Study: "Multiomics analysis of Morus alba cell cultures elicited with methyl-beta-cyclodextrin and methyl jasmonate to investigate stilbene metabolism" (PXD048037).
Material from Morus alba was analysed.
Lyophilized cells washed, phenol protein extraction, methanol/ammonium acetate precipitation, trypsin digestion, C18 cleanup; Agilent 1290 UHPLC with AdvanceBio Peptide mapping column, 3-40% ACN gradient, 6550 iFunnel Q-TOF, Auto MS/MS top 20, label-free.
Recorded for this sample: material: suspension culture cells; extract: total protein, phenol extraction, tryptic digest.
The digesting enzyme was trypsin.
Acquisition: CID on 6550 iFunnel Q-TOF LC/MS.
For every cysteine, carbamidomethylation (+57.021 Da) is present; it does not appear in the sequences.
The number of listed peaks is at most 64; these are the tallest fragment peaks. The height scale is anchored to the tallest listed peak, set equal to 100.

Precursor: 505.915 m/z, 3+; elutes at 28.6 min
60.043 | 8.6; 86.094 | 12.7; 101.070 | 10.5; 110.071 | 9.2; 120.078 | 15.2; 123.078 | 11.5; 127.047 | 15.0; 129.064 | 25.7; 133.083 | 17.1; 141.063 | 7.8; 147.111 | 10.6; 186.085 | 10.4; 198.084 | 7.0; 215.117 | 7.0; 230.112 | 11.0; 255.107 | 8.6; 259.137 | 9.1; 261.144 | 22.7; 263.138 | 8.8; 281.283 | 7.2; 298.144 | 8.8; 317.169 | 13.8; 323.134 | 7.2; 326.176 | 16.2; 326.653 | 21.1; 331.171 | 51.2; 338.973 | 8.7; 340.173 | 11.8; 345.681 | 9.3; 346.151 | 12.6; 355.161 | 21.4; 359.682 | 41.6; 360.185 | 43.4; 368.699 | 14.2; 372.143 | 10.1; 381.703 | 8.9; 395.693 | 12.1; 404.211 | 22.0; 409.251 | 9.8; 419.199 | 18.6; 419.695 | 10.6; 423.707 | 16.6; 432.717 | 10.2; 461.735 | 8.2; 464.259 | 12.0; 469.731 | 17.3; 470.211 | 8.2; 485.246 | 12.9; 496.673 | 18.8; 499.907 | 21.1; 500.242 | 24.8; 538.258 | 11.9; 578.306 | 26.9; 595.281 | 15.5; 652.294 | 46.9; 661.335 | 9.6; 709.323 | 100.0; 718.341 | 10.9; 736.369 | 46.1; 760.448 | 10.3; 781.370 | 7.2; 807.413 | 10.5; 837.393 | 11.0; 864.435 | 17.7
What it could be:
- HLNVGGTGAGGGESFR | near certain, 99%
Modified residues: none
Molecular formula: C63H98N22O22
Theoretical neutral mass: 1514.7226 Da
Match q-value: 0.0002
Source protein: 21 kDa protein (L484_011998, W9RGV6)
Position in protein: 138-153
Neutral mass: 1514.723 Da
Order not shown by the fragments: H1-V4, E13-R16
Peak assignments:
538.258 y4
595.281 y5 +G
298.144 y5(2+)
652.294 y6 +G
326.653 y6(2+)
709.323 y7 +G
355.161 y7(2+)
837.393 y9 +GA
419.199 y9(2+)
464.259 b4
261.144 b5(2+) +G
578.306 b6 +G
736.369 b8 +TG
807.413 b9 +A
404.211 b9(2+)
864.435 b10 +G
432.717 b10(2+)
661.335 b7-H2O
331.171 b7-H2O(2+)
359.682 b8-H2O(2+)
395.693 b9-NH3(2+)
423.707 b10-H2O(2+)
499.907 precursor-H2O(3+)
500.242 precursor-NH3(3+)
101.070 int(GA-CO)
129.064 int(GA)
186.085 int(GAG)
230.112 int(TGA)
60.043 immonium S
86.094 immonium L/I
110.071 immonium H